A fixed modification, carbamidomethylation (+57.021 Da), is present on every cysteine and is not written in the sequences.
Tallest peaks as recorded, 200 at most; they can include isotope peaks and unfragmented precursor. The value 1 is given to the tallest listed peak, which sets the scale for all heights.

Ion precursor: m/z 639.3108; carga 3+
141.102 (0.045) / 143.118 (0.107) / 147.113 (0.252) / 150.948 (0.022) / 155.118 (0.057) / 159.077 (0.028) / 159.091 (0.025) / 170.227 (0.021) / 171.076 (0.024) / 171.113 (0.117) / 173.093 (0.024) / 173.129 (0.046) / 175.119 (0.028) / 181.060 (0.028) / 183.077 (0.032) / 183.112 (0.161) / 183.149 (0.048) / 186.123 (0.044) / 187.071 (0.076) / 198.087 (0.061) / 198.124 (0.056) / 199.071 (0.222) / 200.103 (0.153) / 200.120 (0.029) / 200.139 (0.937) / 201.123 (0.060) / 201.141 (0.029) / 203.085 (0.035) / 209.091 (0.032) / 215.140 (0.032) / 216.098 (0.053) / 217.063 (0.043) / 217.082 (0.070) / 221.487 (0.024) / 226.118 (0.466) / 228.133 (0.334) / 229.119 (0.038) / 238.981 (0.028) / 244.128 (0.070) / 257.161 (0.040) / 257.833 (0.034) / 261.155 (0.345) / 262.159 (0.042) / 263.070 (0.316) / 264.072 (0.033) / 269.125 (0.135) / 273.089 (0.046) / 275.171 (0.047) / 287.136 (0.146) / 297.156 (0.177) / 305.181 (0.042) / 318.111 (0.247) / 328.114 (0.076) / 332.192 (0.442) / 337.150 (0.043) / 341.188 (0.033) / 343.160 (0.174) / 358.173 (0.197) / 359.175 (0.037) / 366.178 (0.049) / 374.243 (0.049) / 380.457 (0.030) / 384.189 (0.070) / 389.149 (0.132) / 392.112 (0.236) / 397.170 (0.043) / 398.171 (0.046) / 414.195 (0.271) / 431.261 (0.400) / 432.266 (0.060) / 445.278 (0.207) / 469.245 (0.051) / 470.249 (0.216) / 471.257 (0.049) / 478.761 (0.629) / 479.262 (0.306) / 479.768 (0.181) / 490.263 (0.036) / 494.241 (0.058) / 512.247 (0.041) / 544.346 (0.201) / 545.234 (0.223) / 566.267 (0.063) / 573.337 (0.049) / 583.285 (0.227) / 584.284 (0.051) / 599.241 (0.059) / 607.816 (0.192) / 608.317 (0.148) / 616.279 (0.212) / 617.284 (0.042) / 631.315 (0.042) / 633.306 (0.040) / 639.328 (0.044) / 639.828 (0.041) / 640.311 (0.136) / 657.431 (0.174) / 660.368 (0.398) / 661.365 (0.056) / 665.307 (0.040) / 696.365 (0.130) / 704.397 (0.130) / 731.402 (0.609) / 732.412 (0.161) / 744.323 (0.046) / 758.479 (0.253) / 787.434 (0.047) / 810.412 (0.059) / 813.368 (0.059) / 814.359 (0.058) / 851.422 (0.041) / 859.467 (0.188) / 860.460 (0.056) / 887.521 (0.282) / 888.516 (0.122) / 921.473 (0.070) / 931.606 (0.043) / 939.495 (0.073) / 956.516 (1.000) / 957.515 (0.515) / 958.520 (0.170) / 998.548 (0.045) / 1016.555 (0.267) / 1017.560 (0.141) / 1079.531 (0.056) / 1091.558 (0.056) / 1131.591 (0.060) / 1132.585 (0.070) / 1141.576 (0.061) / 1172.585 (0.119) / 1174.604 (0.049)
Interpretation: NIDAMAQSEPQASQAINK [confident, 99%]
Mods: none
Bonds covered: 15 of 17
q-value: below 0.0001
Protein match: Myristoyl transferase (B9G79_05555, A0A1Z3N6P3)
Organism: Bdellovibrio bacteriovorus
Order not fixed by the main ion series: N1-I2, S8-E9
Annotation:
- y9, 956.516
- a2, 200.139
- y9^2+, 478.761
- y7, 731.402
- y9 13C, 957.515
- internal-PQ, 226.118
- y6, 660.368
- y2, 261.155
- b2, 228.133
- y9^2+ 13C, 479.262
- b4, 414.195
- y1, 147.113
- internal-DAM, 318.111
- internal-PQASQA, 583.285
- b5, 545.234
- internal-SE-18, 199.071
- y9-17^2+, 470.249
- b6, 616.279
- y4, 445.278
- internal-ASQA, 358.173
- y8, 859.467
- y9^2+ 13C2, 479.768
- internal-PQA, 297.156
- b3, 343.160
- y9 13C2, 958.520
- y7 13C, 732.412
- internal-AQ, 200.103
- internal-AQS, 287.136
- internal-AQS-18, 269.125
- internal-DAMA, 389.149
- y11, 1172.585
- internal-DA, 187.071
- y9-17, 939.495
- internal-SE, 217.082
- internal-PQAS, 384.189
- y2-17, 244.128
- internal-QS-18, 198.087
- internal-ID-28, 201.123
- b6-17, 599.241
- b8-18, 813.368
- y6 13C, 661.365
- internal-PQ-28, 198.124
- internal-QS, 216.098
- internal-PQASQA 13C, 584.284
- y3, 374.243
- y5, 573.337
- b7, 744.323
- b4-17, 397.170
- y2 13C, 262.159
- b6 13C, 617.284
- internal-PQASQ, 512.247
- prec-18^3+, 633.306
- internal-ID, 229.119
- internal-ASQA 13C, 359.175
- internal-AM, 203.085
- a2 13C, 201.141
- internal-AS, 159.077
Probably co-isolated: M[+15.9949]DEETLIVGQK (2+), giving b2 263.070, y2 275.171, y3 332.192, b3 392.112, y4 431.261, y5 544.346, y6 657.431, y7 758.479, y8 887.521, y9 1016.555, y10 1131.591

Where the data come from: Sample details: organism: Bdellovibrio bacteriovorus; material: cells; extract: whole cell extract; method: Q Exactive, HCD, 120 min gradient. Digest: trypsin. How were the ions fragmented? By HCD.